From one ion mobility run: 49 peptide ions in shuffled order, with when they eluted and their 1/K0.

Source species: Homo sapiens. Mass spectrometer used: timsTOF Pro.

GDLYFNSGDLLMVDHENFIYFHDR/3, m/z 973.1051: 87.7 min, 1/K0 1.059
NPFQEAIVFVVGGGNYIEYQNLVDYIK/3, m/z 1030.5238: 111.0 min, 1/K0 1.062
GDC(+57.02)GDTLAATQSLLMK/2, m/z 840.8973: 65.8 min, 1/K0 1.093
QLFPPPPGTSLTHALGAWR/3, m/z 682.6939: 82.1 min, 1/K0 0.930
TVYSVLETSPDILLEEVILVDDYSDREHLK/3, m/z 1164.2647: 106.0 min, 1/K0 1.180
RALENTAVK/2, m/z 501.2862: 11.2 min, 1/K0 0.841
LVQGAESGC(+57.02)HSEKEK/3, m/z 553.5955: 4.4 min, 1/K0 0.845
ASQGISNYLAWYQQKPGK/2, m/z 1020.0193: 60.2 min, 1/K0 1.282
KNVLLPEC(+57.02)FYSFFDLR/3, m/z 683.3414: 98.0 min, 1/K0 0.889
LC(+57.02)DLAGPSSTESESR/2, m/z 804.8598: 33.5 min, 1/K0 1.035
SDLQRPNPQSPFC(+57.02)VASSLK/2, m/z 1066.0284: 55.8 min, 1/K0 1.233
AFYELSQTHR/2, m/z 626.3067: 33.3 min, 1/K0 0.961
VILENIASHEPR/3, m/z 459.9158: 42.6 min, 1/K0 0.770
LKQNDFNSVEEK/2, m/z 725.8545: 25.6 min, 1/K0 1.020
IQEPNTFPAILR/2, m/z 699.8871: 66.0 min, 1/K0 1.001
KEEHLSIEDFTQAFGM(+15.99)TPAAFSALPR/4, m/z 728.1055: 89.6 min, 1/K0 0.968
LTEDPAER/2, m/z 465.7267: 19.9 min, 1/K0 0.817
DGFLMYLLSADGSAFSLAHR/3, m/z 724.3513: 105.2 min, 1/K0 0.997
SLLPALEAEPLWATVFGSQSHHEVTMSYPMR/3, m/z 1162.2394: 100.7 min, 1/K0 1.177
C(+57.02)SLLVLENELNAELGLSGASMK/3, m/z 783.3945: 102.0 min, 1/K0 1.027
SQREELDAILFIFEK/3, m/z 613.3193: 95.2 min, 1/K0 0.892
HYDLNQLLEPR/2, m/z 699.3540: 56.8 min, 1/K0 1.000
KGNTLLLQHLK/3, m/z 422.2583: 30.1 min, 1/K0 0.780
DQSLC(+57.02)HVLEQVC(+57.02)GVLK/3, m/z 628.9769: 84.8 min, 1/K0 0.889
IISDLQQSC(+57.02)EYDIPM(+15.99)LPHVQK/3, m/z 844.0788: 95.9 min, 1/K0 1.025
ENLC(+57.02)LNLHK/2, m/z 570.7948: 34.9 min, 1/K0 0.894
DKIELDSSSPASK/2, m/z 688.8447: 27.8 min, 1/K0 0.967
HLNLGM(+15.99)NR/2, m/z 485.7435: 14.7 min, 1/K0 0.825
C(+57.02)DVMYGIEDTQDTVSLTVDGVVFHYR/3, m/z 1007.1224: 94.9 min, 1/K0 1.170
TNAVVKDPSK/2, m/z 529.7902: 11.9 min, 1/K0 0.870
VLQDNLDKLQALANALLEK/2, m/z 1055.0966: 99.6 min, 1/K0 1.275
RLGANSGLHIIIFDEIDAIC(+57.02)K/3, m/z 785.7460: 84.0 min, 1/K0 0.946
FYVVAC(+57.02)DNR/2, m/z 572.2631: 38.0 min, 1/K0 0.907
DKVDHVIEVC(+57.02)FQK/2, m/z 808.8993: 44.3 min, 1/K0 1.043
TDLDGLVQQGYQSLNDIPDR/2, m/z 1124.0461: 84.9 min, 1/K0 1.242
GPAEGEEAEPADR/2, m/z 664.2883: 19.9 min, 1/K0 0.925
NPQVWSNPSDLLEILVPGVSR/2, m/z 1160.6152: 107.1 min, 1/K0 1.269
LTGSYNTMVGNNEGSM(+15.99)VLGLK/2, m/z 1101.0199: 62.5 min, 1/K0 1.232
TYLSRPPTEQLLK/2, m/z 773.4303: 47.0 min, 1/K0 1.067
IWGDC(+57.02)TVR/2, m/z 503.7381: 35.5 min, 1/K0 0.839
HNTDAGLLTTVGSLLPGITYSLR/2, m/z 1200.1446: 101.7 min, 1/K0 1.312
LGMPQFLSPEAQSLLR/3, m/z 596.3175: 88.8 min, 1/K0 0.860
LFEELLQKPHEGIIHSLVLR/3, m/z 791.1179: 75.8 min, 1/K0 1.060
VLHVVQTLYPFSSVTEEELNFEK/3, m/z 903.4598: 87.7 min, 1/K0 1.054
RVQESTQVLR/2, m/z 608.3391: 20.1 min, 1/K0 0.935
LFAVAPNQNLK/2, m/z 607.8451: 48.0 min, 1/K0 0.958
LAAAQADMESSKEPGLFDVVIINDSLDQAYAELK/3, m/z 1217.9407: 103.3 min, 1/K0 1.159
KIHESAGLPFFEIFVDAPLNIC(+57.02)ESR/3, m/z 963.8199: 101.7 min, 1/K0 1.030
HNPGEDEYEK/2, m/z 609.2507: 11.4 min, 1/K0 0.911